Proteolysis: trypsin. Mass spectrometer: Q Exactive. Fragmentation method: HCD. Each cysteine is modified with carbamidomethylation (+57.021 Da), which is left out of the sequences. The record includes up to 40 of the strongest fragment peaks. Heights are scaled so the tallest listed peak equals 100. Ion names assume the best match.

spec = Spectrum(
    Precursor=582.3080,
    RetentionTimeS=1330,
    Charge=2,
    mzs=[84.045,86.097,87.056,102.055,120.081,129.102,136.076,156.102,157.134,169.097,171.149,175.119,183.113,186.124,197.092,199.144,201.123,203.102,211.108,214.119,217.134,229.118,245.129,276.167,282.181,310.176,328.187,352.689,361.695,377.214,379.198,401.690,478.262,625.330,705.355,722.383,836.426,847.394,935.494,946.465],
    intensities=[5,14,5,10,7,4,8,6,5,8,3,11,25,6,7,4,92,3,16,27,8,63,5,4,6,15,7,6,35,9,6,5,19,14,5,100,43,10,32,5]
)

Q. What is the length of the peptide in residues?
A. Peptide length = 10 residues.

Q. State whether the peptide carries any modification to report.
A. No, none.

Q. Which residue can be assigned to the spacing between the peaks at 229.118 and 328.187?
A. Observed difference: 99.069. Matching residue: valine (V). Residue mass: 99.068.

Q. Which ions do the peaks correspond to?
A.
- y1 +R, 175.119
- y2 +T, 276.167
- y3 +T, 377.214
- y4 +T, 478.262
- y5 +F, 625.330
- y6 +P, 722.383
- y6²⁺, 361.695
- y7 +N, 836.426
- y8 +V, 935.494
- b2 +EV, 229.118
- b3 +V, 328.187
- y6-NH3, 705.355
- y6-H2O²⁺, 352.689
- b2-H2O, 211.108
- b3-H2O, 310.176
- a1, 102.055
- a2, 201.123
- int(VV-CO), 171.149
- int(VN-CO), 186.124
- int(VV), 199.144
- int(TT), 203.102
- int(VN), 214.119
- int(PF-CO), 217.134
- int(PF), 245.129
- immonium E-H2O, 84.045
- immonium N, 87.056
- immonium F, 120.081

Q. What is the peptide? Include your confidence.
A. EVVNPFTTTR, probability 0.99

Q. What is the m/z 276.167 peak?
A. Ion: y2. m/z: 276.167. Corresponds to the last 2 residues (TR), charge 1+.

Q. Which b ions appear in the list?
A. b2 and b3.